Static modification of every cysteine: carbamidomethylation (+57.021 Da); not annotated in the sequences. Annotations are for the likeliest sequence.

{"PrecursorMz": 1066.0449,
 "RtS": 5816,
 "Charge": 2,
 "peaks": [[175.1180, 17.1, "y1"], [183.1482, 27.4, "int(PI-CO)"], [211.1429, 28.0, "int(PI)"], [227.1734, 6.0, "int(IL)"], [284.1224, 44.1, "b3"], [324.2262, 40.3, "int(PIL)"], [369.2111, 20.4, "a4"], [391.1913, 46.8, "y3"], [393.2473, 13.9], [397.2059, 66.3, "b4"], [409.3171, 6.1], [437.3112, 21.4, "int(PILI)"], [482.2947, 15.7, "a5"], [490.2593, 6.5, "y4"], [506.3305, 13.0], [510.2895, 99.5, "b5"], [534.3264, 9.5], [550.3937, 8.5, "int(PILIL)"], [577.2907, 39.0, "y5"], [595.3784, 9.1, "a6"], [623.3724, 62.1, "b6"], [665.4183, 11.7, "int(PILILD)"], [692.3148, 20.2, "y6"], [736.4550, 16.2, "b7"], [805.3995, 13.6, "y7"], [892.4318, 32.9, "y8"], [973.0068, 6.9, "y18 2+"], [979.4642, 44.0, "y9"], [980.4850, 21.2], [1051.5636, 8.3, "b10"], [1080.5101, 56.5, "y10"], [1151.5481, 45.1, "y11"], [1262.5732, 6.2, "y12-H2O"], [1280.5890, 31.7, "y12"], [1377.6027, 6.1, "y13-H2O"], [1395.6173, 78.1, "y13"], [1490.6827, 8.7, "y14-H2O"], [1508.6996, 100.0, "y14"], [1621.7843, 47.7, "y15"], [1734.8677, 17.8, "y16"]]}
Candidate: DAPILILDEATSSLDSVSER [99%]
Modified residues: none
Error: +2.8 ppm
Share of listed intensity explained: 95%
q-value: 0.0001

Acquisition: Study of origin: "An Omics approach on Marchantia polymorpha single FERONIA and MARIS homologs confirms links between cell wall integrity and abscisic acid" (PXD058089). The sample was obtained from Marchantia polymorpha. Sample details: run type: fraction series; material: thallus with rhizoids; pooled conditions: Tak-1, Tak-2, Mpfer-1, Mpmri-1; extract: strong cation exchange fractionation; fraction: SCX fraction 5. Digestion protease: trypsin. Run on Q Exactive Plus, fragmented with HCD.